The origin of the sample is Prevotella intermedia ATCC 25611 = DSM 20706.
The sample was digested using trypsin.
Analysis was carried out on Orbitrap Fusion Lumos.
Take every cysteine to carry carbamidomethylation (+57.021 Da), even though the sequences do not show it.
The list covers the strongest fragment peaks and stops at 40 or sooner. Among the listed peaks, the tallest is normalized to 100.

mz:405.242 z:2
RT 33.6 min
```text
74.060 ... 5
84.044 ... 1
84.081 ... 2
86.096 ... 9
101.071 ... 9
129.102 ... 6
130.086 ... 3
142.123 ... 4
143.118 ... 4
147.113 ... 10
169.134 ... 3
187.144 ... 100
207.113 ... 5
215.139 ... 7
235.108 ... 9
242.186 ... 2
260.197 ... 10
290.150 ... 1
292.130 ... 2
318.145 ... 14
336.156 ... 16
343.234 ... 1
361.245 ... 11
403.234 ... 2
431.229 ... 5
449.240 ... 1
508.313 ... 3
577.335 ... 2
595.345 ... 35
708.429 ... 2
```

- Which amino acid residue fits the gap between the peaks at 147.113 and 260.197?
  Observed difference: 113.084. Matching residue: leucine or isoleucine (L/I). Residue mass: 113.084.

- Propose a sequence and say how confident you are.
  {"TISFTLK": "firm, 99%"}

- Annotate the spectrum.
  74.060 [a1]; 84.081 [imm K-NH3]; 86.096 [imm L/I]; 129.102 [y1-H2O]; 130.086 [y1-NH3]; 147.113 [y1]; 187.144 [a2]; 207.113 [int SF-CO]; 215.139 [b2]; 235.108 [int SF]; 242.186 [y2-H2O]; 260.197 [y2]; 318.145 [int SFT-H2O]; 336.156 [int SFT]; 343.234 [y3-H2O]; 361.245 [y3]; 431.229 [b4-H2O]; 449.240 [b4]; 508.313 [y4]; 577.335 [y5-H2O]; 595.345 [y5]; 708.429 [y6]

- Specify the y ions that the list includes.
  y1, y2, y3, y4, y5 and y6.

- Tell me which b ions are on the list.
  b2 and b4.